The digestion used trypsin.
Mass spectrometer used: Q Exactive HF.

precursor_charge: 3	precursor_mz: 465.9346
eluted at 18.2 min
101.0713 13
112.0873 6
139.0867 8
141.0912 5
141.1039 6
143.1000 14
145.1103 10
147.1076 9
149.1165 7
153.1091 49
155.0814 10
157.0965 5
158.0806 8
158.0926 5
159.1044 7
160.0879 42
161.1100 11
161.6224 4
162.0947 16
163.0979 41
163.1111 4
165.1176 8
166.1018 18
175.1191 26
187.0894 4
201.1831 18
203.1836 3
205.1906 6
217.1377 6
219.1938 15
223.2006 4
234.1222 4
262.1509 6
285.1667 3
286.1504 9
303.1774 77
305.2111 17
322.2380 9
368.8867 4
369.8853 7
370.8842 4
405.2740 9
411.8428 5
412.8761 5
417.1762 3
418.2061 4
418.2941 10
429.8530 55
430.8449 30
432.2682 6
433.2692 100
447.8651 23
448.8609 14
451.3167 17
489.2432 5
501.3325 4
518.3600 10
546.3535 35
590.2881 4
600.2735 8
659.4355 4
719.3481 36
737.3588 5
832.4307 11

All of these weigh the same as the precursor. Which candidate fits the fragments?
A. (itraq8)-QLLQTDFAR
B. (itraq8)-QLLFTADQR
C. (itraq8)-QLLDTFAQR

Best fit: B

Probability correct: 99%
Explained peaks: Imm-Q 101.07, Imm-R-NH3 112.09, y1-NH3 158.09, y1 175.12, y2-H2O 285.17, y2-NH3 286.15, y2 303.18, tag ion 305.21, a1 405.27, y3 418.21, b1 433.27, y4 489.24, a2 518.36, b2 546.35, y5 590.29, b3 659.44, y6-H2O 719.35, y6 737.36, y7-H2O 832.43